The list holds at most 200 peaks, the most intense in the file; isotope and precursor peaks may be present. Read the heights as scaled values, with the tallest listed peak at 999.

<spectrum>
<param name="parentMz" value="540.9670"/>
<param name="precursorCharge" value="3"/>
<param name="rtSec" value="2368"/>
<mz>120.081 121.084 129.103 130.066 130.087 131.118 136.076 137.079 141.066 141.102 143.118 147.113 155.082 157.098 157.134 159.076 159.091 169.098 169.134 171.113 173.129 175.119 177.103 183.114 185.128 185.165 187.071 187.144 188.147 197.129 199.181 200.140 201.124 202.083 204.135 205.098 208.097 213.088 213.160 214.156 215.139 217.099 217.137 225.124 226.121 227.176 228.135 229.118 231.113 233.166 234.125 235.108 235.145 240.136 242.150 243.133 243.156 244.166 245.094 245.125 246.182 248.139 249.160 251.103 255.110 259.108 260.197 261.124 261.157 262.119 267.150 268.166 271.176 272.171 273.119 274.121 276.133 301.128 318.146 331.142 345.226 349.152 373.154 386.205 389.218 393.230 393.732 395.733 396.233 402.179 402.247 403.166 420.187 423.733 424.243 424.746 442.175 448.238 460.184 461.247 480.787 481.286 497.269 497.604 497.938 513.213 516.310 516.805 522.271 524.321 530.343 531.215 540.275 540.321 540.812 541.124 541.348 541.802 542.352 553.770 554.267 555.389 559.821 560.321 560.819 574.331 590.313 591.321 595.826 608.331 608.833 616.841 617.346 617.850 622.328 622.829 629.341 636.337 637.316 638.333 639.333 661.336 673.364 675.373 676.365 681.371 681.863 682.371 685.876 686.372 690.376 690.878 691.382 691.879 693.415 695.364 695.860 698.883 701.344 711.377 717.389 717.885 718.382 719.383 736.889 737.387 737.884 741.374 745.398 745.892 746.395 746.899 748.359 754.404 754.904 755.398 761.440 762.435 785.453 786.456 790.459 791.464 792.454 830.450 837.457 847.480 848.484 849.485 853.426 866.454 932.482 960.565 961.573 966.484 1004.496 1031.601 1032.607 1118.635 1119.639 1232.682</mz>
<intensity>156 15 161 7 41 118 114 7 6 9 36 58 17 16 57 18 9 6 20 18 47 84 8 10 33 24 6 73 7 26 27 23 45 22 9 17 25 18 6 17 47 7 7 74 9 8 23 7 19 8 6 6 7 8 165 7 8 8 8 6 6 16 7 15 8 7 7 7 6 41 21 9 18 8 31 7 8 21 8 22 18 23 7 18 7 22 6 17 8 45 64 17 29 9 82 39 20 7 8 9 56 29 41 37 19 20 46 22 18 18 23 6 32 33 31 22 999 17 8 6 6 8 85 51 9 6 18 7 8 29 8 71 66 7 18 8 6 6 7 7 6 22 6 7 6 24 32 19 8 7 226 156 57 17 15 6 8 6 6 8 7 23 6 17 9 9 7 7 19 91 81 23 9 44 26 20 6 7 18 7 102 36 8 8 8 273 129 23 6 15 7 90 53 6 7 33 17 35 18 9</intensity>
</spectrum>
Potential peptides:
1) IQFNSAIGPYKGGLR - 0.99
Intensity explained: 54%
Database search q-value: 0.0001
Ions assigned:
* 120.081 = imm(F)
* 121.084 = imm(F) iso1
* 136.076 = imm(Y)
* 137.079 = imm(Y) iso1
* 141.066 = internal-SA-18
* 143.118 = internal-IG-28
* 155.082 = internal-GP
* 157.134 = internal-AI-28
* 159.076 = internal-SA
* 171.113 = internal-IG
* 175.119 = y1
* 185.128 = internal-AI
* 202.083 = internal-NS
* 214.156 = a2
* 225.124 = b2-17
* 228.135 = internal-GGL
* 234.125 = internal-FN-28
* 242.150 = b2
* 243.156 = b2 iso1
* 248.139 = internal-QF-28
* 255.110 = internal-NSA-18
* 261.124 = internal-PY
* 262.119 = internal-FN
* 268.166 = internal-IGP
* 271.176 = y2-17
* 273.119 = internal-NSA
* 274.121 = internal-NSA iso1
* 276.133 = internal-QF
* 318.146 = internal-GPY
* 331.142 = internal-FNS-18
* 345.226 = y3
* 349.152 = internal-FNS
* 386.205 = internal-NSAI
* 389.218 = b3
* 395.733 = y7(2+)
* 396.233 = y7(2+) iso1
* 402.247 = y4
* 420.187 = internal-FNSA
* 424.243 = y8(2+)
* 424.746 = y8(2+) iso1
* 480.787 = y9(2+)
* 481.286 = y9(2+) iso1
* 516.310 = y10(2+)
* 530.343 = y5
* 559.821 = y11(2+)
* 560.321 = y11(2+) iso1
* 560.819 = y11(2+) iso2
* 608.331 = y12-17(2+)
* 608.833 = y12-17(2+) iso1
* 616.841 = y12(2+)
* 617.346 = y12(2+) iso1
* 617.850 = y12(2+) iso2
* 661.336 = b6
* 681.371 = y13-18(2+)
* 681.863 = y13-17(2+)
* 682.371 = y13-17(2+) iso1
* 690.376 = y13(2+)
* 690.878 = y13(2+) iso1
* 691.382 = y13(2+) iso2
* 691.879 = y13(2+) iso3
* 745.398 = y14-18(2+)
* 745.892 = y14-17(2+)
* 746.395 = y14-17(2+) iso1
* 746.899 = y14-17(2+) iso2
* 754.404 = y14(2+)
* 754.904 = y14(2+) iso1
* 790.459 = y7
* 791.464 = y7 iso1
* 830.450 = y8-17
* 847.480 = y8
* 848.484 = y8 iso1
* 849.485 = y8 iso2
* 960.565 = y9
* 961.573 = y9 iso1
* 1031.601 = y10
* 1032.607 = y10 iso1
* 1118.635 = y11
* 1119.639 = y11 iso1
* 1232.682 = y12

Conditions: Cleavage enzyme: trypsin.